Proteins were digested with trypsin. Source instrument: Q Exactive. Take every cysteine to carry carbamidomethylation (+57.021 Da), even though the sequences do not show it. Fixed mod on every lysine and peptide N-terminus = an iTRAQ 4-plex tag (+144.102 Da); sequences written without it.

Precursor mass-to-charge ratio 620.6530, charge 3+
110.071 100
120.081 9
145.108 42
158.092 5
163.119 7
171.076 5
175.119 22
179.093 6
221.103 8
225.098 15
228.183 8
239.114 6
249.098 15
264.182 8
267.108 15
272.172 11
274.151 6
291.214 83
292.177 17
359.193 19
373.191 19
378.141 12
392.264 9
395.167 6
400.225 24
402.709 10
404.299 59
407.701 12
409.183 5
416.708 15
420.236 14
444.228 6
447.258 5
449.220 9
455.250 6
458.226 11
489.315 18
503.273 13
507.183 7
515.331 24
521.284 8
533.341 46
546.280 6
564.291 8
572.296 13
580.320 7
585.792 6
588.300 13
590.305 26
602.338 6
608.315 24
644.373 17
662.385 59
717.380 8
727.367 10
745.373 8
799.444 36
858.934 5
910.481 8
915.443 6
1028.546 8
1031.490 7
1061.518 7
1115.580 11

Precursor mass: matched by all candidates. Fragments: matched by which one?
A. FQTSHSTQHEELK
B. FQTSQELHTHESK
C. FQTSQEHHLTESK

Option: A; peptide: FQTSHSTQHEELK.

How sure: very strong
Identified fragments:
mz,ion
110.07,immonium H
120.08,immonium F
145.11,whole tag
225.10,int SH
239.11,int HE-CO
249.10,int HE-H2O
264.18,a1
267.11,int HE
291.21,y1
292.18,b1
373.19,b5++
395.17,int QHE
400.23,y5++
404.30,y2
407.70,b6-H2O++
416.71,b6++
420.24,b2
455.25,y6-H2O++
458.23,b7-H2O++
503.27,b3-H2O
515.33,y3-H2O
521.28,b3
533.34,y3
580.32,a4
590.31,b4-H2O
608.32,b4
644.37,y4-H2O
662.39,y4
717.38,a5
727.37,b5-H2O
745.37,b5
799.44,y5
910.48,y6-NH3
915.44,b7-H2O
1028.55,y7
1061.52,b8
1115.58,y8